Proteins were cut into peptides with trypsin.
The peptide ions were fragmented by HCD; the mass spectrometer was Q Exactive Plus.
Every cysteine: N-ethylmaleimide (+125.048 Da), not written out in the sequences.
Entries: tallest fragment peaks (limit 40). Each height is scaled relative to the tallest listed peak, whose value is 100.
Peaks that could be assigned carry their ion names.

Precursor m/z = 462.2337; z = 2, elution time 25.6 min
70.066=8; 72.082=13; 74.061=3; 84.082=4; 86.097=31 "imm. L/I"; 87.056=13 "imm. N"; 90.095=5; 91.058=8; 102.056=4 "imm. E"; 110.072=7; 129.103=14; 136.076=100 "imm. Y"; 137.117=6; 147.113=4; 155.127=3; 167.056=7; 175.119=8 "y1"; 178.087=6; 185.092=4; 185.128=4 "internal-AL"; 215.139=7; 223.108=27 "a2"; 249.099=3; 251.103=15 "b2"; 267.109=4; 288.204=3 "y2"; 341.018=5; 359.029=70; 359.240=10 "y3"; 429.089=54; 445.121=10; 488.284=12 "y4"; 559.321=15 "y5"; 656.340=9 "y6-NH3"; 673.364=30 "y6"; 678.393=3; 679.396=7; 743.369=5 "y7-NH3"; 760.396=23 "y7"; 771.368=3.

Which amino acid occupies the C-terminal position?
That is arginine (R).

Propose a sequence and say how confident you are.
#1 YSNAEALR: confident

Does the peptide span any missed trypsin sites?
Zero missed sites.

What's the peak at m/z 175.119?
The signal at m/z 175.119 is annotated y1: the last residue (R), charge 1+.

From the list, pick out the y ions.
y1, y2, y3, y4, y5, y6 and y7.

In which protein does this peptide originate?
LD24968p (Dmel\CG3847, Q9W403), residues 328 to 335 (shared; other genes: 1).